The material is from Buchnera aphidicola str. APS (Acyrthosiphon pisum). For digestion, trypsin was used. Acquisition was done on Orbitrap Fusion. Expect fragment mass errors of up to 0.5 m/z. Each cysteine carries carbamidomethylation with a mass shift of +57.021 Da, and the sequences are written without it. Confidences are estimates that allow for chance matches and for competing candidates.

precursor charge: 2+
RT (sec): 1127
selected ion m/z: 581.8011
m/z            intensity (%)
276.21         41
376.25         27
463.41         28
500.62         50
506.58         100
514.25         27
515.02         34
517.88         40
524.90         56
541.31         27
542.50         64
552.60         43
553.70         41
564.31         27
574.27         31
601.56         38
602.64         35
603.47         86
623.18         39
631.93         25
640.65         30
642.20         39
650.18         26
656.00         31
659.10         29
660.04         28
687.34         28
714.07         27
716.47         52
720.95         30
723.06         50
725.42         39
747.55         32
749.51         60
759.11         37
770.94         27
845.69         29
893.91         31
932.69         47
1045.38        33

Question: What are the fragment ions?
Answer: 376.25: y3 +TQK | 603.47: y5 +NL | 716.47: y6 +I | 845.69: y7 +E | 932.69: y8 +S

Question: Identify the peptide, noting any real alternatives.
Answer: ETSEINLTQK
Estimated confidence: confident
Runners-up: n/a

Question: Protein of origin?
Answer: Flagellar assembly protein FliH (fliH, P57177), residues 56 to 65.

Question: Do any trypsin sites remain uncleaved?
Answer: Zero.

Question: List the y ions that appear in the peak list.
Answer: y3, y5, y6, y7 and y8.

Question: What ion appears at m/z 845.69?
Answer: The peak at m/z 845.69 is the ion y7, which here means the last 7 residues (EINLTQK), charge 1+.